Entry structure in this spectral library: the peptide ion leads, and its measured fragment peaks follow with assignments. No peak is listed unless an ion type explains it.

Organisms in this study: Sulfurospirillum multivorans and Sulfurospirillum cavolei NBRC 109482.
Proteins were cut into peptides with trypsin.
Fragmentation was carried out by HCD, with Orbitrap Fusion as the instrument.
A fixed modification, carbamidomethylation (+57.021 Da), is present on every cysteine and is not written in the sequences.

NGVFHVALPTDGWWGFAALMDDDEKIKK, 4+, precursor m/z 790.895
110.071|5.89 <imm H>
120.081|30.22 <imm F>
129.102|20.18 <y1-H2O>
147.113|13.23 <y1>
159.092|100.00 <imm W>
171.113|9.38 <internal VA>
172.072|8.97 <b2>
244.108|12.60 <internal GW>
271.140|15.26 <b3>
275.208|13.10 <y2>
276.134|14.56 <internal GFA>
296.124|6.79 <internal PTD-H2O>
314.135|13.95 <internal PTD>
347.171|14.07 <internal GFAA>
359.135|6.02 <internal DGW>
371.156|9.61 <internal PTDG>
384.203|8.11 <internal VFH>
555.268|13.77 <b5>
557.236|8.23 <internal PTDGW>
561.280|7.03 <y9 2+>
617.822|8.11 <y10 2+>
645.431|7.56 <y5>
653.341|12.07 <y11 2+>
654.337|25.27 <b6>
688.860|19.43 <y12 2+>
708.346|8.37 <b7-NH3>
725.374|51.37 <b7>
760.458|8.76 <y6>
762.394|11.74 <y13 2+>
775.041|15.73 <y20 3+>
810.462|10.66 <a8>
821.431|10.82 <b8-NH3>
838.458|99.80 <b8>
875.436|6.11 <y15-NH3 2+>
875.485|12.24 <y7>
883.944|60.94 <y15 2+>
990.511|29.37 <y8>
1005.494|13.07 <y17 2+>
1063.007|15.38 <y18 2+>
1113.531|10.82 <y19 2+>
1121.552|38.92 <y9>
1162.057|15.37 <y20 2+>
1208.607|20.19 <b12>
1234.636|20.85 <y10>
1305.674|15.42 <y11>
1376.711|10.19 <y12>
1394.688|9.38 <b13>
Certainty: 0.99

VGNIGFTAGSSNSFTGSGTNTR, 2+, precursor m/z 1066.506
120.081|10.48 <imm F>
129.102|17.20 <a2>
157.097|8.29 <b2>
175.119|18.14 <y1>
200.139|14.13 <internal NI-CO>
228.134|11.00 <internal NI>
271.140|83.25 <b3>
276.166|7.25 <y2>
285.155|10.26 <internal GNI>
342.177|7.73 <internal GNIG>
356.229|49.19 <a4>
384.224|14.09 <b4>
390.209|9.92 <y3>
413.251|7.21 <a5>
424.220|9.96 <b5-NH3>
441.245|11.12 <b5>
491.257|7.06 <y4>
548.279|23.53 <y5>
571.287|30.01 <b6-NH3>
588.316|9.16 <b6>
635.310|15.62 <y6>
672.335|9.99 <b7-NH3>
692.332|43.83 <y7>
742.389|7.95 <b8-H2O>
743.369|10.45 <b8-NH3>
760.400|8.67 <b8>
793.380|46.91 <y8>
940.450|23.89 <y9>
1027.481|27.42 <y10>
1057.989|32.39 <p-NH3 2+>
1141.523|22.48 <y11>
1228.556|31.24 <y12>
1315.588|29.02 <y13>
1372.610|100.00 <y14>
1443.648|50.10 <y15>
1544.694|45.71 <y16>
1691.764|15.78 <y17>
1748.783|29.75 <y18>
Certainty: 0.99

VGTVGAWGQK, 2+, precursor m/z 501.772
129.102|27.98 <a2>
130.086|8.53 <y1-NH3>
147.113|20.50 <y1>
157.097|16.85 <b2>
159.076|5.71 <internal GT>
159.092|4.74 <imm W>
173.128|25.81 <internal TV-CO>
183.113|5.97 <internal TV-H2O>
201.123|11.57 <internal TV>
240.134|27.22 <b3-H2O>
258.145|31.98 <b3>
275.171|4.51 <y2>
332.193|22.64 <y3>
339.203|5.72 <b4-H2O>
372.167|5.33 <internal WGQ>
373.203|3.88 <y7 2+>
414.722|6.26 <y8-H2O 2+>
443.233|21.35 <y9-H2O 2+>
492.767|5.75 <p-H2O 2+>
518.272|17.44 <y4>
589.310|9.81 <y5>
629.305|3.18 <y6-NH3>
646.331|100.00 <y6>
745.400|30.91 <y7>
846.448|13.64 <y8>
885.459|10.05 <y9-H2O>
903.469|37.06 <y9>
Certainty: 0.99

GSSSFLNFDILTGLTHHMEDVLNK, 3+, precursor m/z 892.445
120.081|32.52 <imm F>
129.102|24.44 <y1-H2O>
145.061|16.30 <b2>
147.113|14.28 <y1>
200.139|13.23 <internal LN-CO>
207.113|14.61 <internal SF-CO>
214.082|25.59 <b3-H2O>
228.134|18.98 <internal LN>
235.108|15.75 <internal SF>
244.129|11.36 <y2-NH3>
261.155|43.95 <y2>
262.118|15.39 <internal NF>
301.114|30.74 <b4-H2O>
304.129|22.23 <internal SSF-H2O>
322.140|10.72 <internal SSF>
374.240|35.01 <y3>
375.203|8.25 <internal FLN>
377.145|23.79 <internal NFD>
438.199|11.69 <a5>
448.183|21.09 <b5-H2O>
466.194|10.96 <b5>
473.308|31.54 <y4>
490.230|24.10 <internal LNFD>
561.268|9.63 <b6-H2O>
588.336|12.04 <y5>
697.349|15.22 <y12 2+>
717.379|9.20 <y6>
747.873|27.98 <y13 2+>
804.415|36.43 <y14 2+>
848.419|21.55 <y7>
860.957|31.57 <y15 2+>
918.471|61.77 <y16 2+>
985.478|29.42 <y8>
992.005|68.07 <y17 2+>
1040.516|23.85 <y18-NH3 2+>
1049.026|100.00 <y18 2+>
1097.060|12.95 <y19-NH3 2+>
1105.568|65.33 <y19 2+>
1122.539|15.41 <y9>
1179.103|24.11 <y20 2+>
1222.614|13.40 <y21 2+>
1223.581|17.74 <y10>
1393.691|23.86 <y12>
1494.740|17.79 <y13>
1607.824|11.05 <y14>
Certainty: 0.99

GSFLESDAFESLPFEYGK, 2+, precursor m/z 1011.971
120.081|34.42 <imm F>
129.102|5.46 <y1-H2O>
130.086|2.26 <y1-NH3>
136.076|2.78 <imm Y>
147.113|5.39 <y1>
186.124|2.52 <y2-H2O>
204.134|15.83 <y2>
217.133|2.36 <internal PF-CO>
233.165|4.75 <internal FL-CO>
235.108|2.08 <internal SF>
243.134|7.09 <internal LE>
245.128|3.86 <internal PF>
261.159|4.72 <internal FL>
274.103|3.16 <internal SDA>
274.118|37.21 <b3-H2O>
277.118|3.86 <internal FE>
292.129|21.30 <b3>
367.197|28.61 <y3>
374.171|11.52 <internal PFE>
377.218|6.73 <a4>
390.202|3.32 <internal FLE>
405.213|8.91 <b4>
421.172|3.64 <internal SDAF>
445.193|2.20 <internal LESD>
478.229|3.12 <y4-H2O>
496.240|10.22 <y4>
506.261|5.05 <a5>
516.247|4.06 <b5-H2O>
534.256|4.53 <b5>
537.235|7.90 <internal PFEY>
603.279|2.37 <b6-H2O>
621.288|2.15 <b6>
643.309|3.31 <y5>
718.303|2.24 <b7-H2O>
722.352|5.35 <y6-H2O>
740.362|100.00 <y6>
789.342|5.73 <b8-H2O>
807.353|3.81 <b8>
853.446|12.29 <y7>
936.411|2.14 <b9-H2O>
940.478|18.12 <y8>
954.421|2.08 <b9>
1051.511|2.62 <y9-H2O>
1069.521|15.28 <y9>
1216.589|18.88 <y10>
1287.626|9.51 <y11>
1402.652|7.08 <y12>
1489.685|14.03 <y13>
1618.728|6.51 <y14>
Certainty: 0.99